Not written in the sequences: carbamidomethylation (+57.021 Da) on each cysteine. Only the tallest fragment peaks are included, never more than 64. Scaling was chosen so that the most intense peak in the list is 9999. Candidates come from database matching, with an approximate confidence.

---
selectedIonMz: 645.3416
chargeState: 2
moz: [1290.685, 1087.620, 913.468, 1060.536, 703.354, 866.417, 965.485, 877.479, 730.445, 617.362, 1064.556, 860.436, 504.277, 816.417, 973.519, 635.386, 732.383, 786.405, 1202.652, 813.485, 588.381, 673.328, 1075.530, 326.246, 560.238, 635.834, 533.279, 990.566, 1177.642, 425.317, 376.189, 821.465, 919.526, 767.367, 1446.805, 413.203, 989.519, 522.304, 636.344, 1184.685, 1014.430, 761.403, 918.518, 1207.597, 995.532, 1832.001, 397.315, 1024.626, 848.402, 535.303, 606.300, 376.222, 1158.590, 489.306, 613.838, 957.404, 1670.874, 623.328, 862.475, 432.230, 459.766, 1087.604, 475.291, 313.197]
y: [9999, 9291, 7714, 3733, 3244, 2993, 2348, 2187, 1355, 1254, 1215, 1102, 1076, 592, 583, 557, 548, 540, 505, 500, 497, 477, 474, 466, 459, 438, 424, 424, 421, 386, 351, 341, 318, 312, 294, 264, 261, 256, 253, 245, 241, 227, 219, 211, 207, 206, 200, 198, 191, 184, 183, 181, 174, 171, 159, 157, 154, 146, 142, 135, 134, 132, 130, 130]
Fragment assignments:
y(3) +K(hib)DR: 504.277
y(4) +L: 617.362
y(5) +L: 730.445
y(6) +M(ox): 877.479
y(7) +I: 990.566
y(8) +P: 1087.620
y(9) +D: 1202.652
b(4): 413.203
b(5) +M(ox): 560.238
b(6) +L: 673.328
b(7) +L: 786.405
y(6)-64: 813.485
y(8)-18(2+): 535.303
precursor-18(2+): 636.344
Top candidate: SDPIM(ox)LLK(hib)DR, probability 0.85
Molecular formula: C55H96N14O19S; Bonds covered: 7 of 9; Protein: Pyruvate dehydrogenase E1 component subunit alpha, somatic form, mitochondrial (Pdha1, P35486); Protein's organism: Mus musculus

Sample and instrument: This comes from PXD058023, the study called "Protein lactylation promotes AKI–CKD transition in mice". The sample was taken from Mus musculus. Proteins were cut into peptides with trypsin. Source instrument: timsTOF Pro. The peak lists were processed by MaxQuant, which moves fragments of known charge to their 1+ m/z.